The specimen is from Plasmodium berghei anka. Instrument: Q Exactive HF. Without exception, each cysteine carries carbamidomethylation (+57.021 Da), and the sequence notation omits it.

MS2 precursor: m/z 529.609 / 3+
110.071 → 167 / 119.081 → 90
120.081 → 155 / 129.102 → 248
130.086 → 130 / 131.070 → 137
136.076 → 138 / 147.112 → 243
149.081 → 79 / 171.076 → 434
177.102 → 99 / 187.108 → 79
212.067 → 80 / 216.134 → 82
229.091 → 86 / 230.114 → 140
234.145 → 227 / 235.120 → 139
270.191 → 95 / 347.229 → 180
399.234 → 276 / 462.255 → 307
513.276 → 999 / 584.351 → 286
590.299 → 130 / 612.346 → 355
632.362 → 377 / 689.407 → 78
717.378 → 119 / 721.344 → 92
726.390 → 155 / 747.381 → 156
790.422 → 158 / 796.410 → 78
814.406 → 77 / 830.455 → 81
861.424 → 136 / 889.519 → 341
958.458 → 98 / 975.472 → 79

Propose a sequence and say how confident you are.
RLENVNNN(deam)GIDLSK (confidence 0.99)

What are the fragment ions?
147.11 (y1); 234.15 (y2); 347.23 (y3); 462.26 (y4); 632.36 (y6); 747.38 (y7); 861.42 (y8); 975.47 (y9); 270.19 (b2); 399.23 (b3); 513.28 (b4); 612.35 (b5); 726.39 (b6); 129.10 (y1-H2O); 130.09 (y1-NH3); 216.13 (y2-H2O); 584.35 (a5); 229.09 (internal NN)

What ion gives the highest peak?
The peak at m/z 513.276 is the ion b4, which here means the first 4 residues (RLEN), charge 1+.

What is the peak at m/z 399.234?
m/z: 399.234 | Ion: b3 | Description: the first 3 residues (RLE), charge 1+

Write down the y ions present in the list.
y1, y2, y3, y4, y6, y7, y8 and y9.

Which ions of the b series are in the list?
b2, b3, b4, b5 and b6.